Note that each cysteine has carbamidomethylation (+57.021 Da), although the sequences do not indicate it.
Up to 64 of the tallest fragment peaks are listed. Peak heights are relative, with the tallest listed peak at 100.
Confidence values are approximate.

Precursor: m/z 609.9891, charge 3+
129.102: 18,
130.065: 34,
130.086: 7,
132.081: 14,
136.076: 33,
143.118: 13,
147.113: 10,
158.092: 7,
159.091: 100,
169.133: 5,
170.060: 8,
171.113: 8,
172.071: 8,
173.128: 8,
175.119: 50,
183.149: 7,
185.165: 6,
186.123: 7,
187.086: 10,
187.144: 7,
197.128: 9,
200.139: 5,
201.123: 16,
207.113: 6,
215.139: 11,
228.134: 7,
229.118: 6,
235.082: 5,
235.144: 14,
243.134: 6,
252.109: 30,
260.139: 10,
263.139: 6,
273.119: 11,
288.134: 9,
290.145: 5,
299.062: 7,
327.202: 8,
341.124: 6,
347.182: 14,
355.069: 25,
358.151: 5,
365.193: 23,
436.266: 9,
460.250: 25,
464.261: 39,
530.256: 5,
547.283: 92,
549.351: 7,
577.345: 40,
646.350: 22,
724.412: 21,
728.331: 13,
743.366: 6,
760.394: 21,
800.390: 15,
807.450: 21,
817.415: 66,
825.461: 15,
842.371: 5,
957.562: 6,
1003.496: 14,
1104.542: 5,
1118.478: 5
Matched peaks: 175.119 y(1) +R | 290.145 y(2) +D | 460.250 y(4) +GI | 547.283 y(5) +S | 646.350 y(6) +V | 760.394 y(7) +N | 817.415 y(8) +G | 1003.496 y(9) +W | 1104.542 y(10) +T | 252.109 b(2) +HN | 365.193 b(3) +L | 464.261 b(4) +V | 577.345 b(5) +L | 724.412 b(6) +F | 825.461 b(7) +T | 158.092 y(1)-NH3 | 273.119 y(2)-NH3 | 530.256 y(5)-NH3 | 743.366 y(7)-NH3 | 800.390 y(8)-NH3 | 235.082 b(2)-NH3 | 347.182 b(3)-H2O | 807.450 b(7)-H2O | 436.266 a(4) | 549.351 a(5) | 143.118 internal-GI-CO | 171.113 internal-GI | 172.071 internal-GN | 200.139 internal-NL-CO | 201.123 internal-ID-CO | 228.134 internal-NL | 229.118 internal-ID | 260.139 internal-TW-CO | 288.134 internal-TW | 327.202 internal-NLV | 358.151 internal-WGN | 159.091 immonium W
Putative peptide: HNLVLFTWGNVSGIDR
Confidence: 99%
Other possibilities: none in contention
Mods: none | Precursor error: +1.5 ppm | Explained intensity: 72% | Backbone bonds with an ion: 13 of 15 | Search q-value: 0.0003 | Stretches of unproven order: H1-N2, G13-I14

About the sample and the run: Digestion was done with trypsin. The mass spectrometer used was Q Exactive, with HCD as the fragmentation method.